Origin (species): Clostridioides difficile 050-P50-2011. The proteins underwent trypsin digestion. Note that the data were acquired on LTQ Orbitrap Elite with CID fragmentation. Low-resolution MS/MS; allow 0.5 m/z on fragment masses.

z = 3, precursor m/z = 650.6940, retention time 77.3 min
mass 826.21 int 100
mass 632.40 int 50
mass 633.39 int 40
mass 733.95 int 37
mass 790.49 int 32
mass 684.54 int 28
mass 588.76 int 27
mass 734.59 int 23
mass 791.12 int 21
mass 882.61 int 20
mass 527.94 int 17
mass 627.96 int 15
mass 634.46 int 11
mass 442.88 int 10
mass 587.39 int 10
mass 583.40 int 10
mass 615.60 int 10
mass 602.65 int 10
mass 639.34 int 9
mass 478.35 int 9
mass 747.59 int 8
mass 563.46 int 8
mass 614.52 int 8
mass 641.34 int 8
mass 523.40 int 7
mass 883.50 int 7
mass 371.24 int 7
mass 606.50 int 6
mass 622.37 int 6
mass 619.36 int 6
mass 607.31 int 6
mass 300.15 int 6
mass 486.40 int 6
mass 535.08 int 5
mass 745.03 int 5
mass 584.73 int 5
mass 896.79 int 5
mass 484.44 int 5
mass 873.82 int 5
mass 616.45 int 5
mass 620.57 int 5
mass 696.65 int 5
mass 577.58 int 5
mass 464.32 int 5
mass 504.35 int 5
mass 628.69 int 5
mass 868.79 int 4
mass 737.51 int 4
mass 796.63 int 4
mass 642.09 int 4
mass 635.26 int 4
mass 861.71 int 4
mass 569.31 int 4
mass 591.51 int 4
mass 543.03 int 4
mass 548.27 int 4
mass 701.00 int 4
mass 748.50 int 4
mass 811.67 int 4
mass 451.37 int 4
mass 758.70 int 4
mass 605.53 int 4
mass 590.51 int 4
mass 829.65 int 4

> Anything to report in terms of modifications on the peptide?
No, there is none to report.

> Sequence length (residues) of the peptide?
The peptide is 19 residues long.

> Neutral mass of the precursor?
The m/z less the proton mass (1.00728), all multiplied by 3, is 1949.060 Da.

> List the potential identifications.
DAIALVLEAVAHPEFGAVK (confident, 99%)

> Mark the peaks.
826.21 y16²⁺
632.40 y6-H2O
733.95 y14²⁺
790.49 y15²⁺
684.54 y13²⁺
588.76 y17³⁺
882.61 y17²⁺
527.94 y10²⁺
627.96 y12²⁺
442.88 y8²⁺
583.40 b6
602.65 b12²⁺
478.35 y9²⁺
747.59 y7
563.46 y11²⁺
371.24 b4
748.50 y7 iso1

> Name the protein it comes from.
Acetate kinase (ackA, Q18B36), residues 63 to 81.